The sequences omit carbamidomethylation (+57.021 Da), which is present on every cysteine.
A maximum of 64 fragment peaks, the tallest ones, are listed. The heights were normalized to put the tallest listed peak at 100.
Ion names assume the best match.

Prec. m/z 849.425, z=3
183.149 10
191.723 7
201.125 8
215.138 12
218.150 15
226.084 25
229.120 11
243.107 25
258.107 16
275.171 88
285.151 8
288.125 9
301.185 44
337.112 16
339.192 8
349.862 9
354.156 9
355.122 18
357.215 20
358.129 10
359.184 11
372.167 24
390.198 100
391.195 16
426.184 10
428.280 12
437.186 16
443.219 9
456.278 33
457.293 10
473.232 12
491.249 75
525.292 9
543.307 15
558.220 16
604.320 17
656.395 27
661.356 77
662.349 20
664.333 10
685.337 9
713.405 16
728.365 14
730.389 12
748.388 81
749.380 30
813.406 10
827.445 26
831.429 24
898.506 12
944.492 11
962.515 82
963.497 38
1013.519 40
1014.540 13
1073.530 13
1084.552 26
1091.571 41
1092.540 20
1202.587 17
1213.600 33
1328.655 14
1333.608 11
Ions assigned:
218.15,y2
275.17,y3
390.20,y4
491.25,y5
604.32,y6
661.36,y7
748.39,y8
962.52,y10
1091.57,y11
357.22,b3
456.28,b4
1213.60,b12
664.33,b13^2
728.37,b14^2
201.13,y2-NH3
473.23,y5-H2O
831.43,y9-H2O
944.49,y10-H2O
1073.53,y11-H2O
1202.59,y12-NH3
215.14,int. TL
229.12,int. VE
243.11,int. NQ
258.11,int. QE
Candidate: KVEVTLGNADADNQEITSGLTDGAK (very strong, 99%)
Modified residues: none | Chemical formula: C105H176N30O43 | Theoretical neutral mass: 2545.2508 Da | Bond coverage: 13 of 24 | From protein: Efflux transporter periplasmic adaptor subunit (GM543_12640, A0A6I3U8N0) | Protein's organism: Streptococcus pneumoniae | Measured neutral mass: 2545.253 Da | Order not shown by the fragments: K1-E3, T5-D12, I16-T17, A24-K25

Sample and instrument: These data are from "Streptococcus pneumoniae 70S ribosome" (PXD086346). Organism of origin: Streptococcus pneumoniae TIGR4. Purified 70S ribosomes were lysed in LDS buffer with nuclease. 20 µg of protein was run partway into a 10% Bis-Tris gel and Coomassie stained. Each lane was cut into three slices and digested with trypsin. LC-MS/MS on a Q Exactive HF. Sample conditions: strain: TIGR4; material: purified 70S ribosome; genotype: wild type; extract: in-gel trypsin digest, three gel slices. Enzyme used for proteolysis: trypsin. The instrument was Q Exactive HF.